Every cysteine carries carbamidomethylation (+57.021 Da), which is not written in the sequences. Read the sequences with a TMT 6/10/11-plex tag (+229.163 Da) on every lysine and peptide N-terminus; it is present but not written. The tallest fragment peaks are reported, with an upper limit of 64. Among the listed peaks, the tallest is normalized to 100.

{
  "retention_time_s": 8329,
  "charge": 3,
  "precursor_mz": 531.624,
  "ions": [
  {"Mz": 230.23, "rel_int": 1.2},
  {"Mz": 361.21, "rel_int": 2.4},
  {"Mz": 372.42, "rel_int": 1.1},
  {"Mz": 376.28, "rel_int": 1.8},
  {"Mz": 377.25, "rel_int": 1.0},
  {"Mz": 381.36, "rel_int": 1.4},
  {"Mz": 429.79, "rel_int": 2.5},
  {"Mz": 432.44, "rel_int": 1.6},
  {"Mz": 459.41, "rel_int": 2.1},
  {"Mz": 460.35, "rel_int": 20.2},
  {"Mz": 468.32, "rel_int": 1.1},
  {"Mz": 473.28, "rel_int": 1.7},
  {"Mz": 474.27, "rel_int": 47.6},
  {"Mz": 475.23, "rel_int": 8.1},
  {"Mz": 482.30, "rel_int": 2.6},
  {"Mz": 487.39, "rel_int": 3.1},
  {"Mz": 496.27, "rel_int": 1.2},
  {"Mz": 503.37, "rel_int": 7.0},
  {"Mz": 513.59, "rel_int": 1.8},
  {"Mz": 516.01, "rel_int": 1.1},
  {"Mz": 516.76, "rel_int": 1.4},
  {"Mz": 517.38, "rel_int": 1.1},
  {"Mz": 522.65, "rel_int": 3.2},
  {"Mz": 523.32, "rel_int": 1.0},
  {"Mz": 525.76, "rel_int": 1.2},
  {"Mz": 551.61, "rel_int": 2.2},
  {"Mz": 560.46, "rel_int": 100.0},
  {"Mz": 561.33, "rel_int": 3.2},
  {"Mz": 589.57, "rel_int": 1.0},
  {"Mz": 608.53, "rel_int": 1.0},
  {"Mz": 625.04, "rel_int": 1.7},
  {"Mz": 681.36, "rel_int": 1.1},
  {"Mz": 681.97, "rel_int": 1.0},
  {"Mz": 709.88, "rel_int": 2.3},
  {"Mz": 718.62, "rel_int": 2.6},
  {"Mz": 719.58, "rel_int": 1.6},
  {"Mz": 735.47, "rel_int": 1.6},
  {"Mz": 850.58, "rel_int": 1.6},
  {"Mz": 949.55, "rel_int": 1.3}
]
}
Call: EDLRDTFAALGR
Match probability: 0.99
Could also be: nothing close
Mods: only the fixed ones
Calculated mass: 1591.8521 Da
Intensity explained: 69%
Backbone bonds with an ion: 4 of 11
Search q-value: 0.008
From protein: Myosin regulatory light chain 10 (Myl10, Q62082)
Protein's organism: Mus musculus
Measured neutral mass: 1591.850 Da
Fragment assignments: 429.79 b5++, 474.27 b2, 475.23 b2 iso1, 487.39 y5, 551.61 y10-H2O++, 560.46 y10++, 709.88 b11++

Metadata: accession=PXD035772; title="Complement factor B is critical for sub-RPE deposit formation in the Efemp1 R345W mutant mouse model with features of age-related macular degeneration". The biological source of the sample is Mus musculus. The proteins underwent trypsin digestion. MS2 spectra: CID, acquired on Orbitrap Fusion Lumos. MS2 resolution: low (0.5 m/z tolerance).